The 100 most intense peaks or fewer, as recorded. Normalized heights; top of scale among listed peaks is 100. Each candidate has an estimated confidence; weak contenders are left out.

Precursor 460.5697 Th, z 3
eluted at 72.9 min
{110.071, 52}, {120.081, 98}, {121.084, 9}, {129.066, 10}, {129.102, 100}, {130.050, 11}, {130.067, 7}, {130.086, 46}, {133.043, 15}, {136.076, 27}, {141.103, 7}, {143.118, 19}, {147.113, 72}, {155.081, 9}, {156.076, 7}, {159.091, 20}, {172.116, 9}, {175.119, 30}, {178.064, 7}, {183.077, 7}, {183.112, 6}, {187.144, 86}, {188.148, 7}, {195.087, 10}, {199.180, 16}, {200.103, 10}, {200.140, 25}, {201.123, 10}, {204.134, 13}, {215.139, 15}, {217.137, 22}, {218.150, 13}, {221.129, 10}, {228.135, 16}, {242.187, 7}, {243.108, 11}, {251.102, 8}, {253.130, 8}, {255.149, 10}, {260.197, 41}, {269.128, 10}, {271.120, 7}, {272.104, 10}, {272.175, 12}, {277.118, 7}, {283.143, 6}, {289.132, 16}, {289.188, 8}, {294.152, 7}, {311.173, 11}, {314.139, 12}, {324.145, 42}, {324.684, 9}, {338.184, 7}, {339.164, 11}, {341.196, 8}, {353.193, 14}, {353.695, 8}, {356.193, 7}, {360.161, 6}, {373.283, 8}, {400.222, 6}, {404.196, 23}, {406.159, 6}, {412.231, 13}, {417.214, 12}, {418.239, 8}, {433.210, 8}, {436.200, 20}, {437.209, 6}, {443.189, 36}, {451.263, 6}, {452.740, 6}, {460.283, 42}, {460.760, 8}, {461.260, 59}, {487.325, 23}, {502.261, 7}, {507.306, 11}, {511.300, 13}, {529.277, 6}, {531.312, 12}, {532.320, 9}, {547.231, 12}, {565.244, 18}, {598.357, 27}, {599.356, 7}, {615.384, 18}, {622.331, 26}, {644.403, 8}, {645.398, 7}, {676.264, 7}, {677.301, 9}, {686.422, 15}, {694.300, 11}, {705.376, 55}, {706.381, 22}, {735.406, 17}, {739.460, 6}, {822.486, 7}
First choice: C(+57.02)KFEEAQNILK
ID confidence: 0.99
Modified residues: carbamidomethylation on C1
Precursor mass error: -3.1 ppm
Bonds covered: 9 of 10
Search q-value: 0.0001
From protein: E3 SUMO-protein ligase RanBP2 (Ranbp2, Q9ERU9)
Protein positions: 1290-1300
Organism: Mus musculus
Stretches of unproven order: C1-K2
Peaks accounted for:
| m/z | ion |
|---|---|
| 129.102 | y1-H2O |
| 120.081 | imm. F |
| 187.144 | y3²⁺ |
| 147.113 | y1 |
| 130.086 | y1-NH3 |
| 260.197 | y2 |
| 443.189 | internal EAQN |
| 598.357 | y5-NH3 |
| 487.325 | y4 |
| 436.200 | b3 |
| 565.244 | b4 |
| 615.384 | y5 |
| 289.132 | b2 |
| 686.422 | y6 |
| 133.043 | a1 |
| 547.231 | b4-H2O |
| 272.104 | b2-NH3 |
| 121.084 | imm. F 13C |
| 373.283 | y3 |
| 599.356 | y5-NH3 13C |
| 271.120 | b2-H2O |
| 356.193 | internal QNI |
| 242.187 | y2-H2O |
| 406.159 | internal FEE |

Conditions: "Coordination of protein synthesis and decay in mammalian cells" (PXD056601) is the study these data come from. The origin of the sample is Mus musculus. For digestion, trypsin was used. Fragmentation was carried out by HCD, with Orbitrap Exploris 480 as the instrument.